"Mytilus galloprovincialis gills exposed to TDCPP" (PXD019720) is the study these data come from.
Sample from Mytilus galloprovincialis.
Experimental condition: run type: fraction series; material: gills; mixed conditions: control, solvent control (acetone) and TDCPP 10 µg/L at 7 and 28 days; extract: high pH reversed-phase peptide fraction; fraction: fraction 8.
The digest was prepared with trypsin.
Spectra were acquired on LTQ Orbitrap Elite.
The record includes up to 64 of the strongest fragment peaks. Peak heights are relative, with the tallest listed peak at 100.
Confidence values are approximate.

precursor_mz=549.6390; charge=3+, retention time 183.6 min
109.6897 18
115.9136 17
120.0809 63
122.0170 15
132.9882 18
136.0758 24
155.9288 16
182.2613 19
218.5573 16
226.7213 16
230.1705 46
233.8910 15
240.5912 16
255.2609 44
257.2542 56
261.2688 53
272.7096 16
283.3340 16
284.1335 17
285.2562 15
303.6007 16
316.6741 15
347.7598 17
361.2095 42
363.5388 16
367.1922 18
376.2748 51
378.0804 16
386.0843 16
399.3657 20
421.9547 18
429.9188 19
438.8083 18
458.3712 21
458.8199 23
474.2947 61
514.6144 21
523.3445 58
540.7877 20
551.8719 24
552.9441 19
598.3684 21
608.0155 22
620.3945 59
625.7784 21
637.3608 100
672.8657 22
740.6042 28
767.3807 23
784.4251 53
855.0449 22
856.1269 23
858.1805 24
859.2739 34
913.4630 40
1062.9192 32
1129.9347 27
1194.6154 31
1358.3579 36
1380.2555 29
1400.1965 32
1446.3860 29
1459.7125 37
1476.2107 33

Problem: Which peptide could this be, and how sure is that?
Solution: {"[+229.1629]-MIYFENPFK[+229.1629]": "almost certain"}

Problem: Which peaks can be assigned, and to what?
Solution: 376.2748 -> y(1); 523.3445 -> y(2); 620.3945 -> y(3); 361.2095 -> b(1); 474.2947 -> b(2); 637.3608 -> b(3); 784.4251 -> b(4); 913.4630 -> b(5); 120.0809 -> imm(F); 136.0758 -> imm(Y); 230.1705 -> cleaved tag

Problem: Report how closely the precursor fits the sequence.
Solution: Computed m/z 549.6387, giving +0.5 ppm error.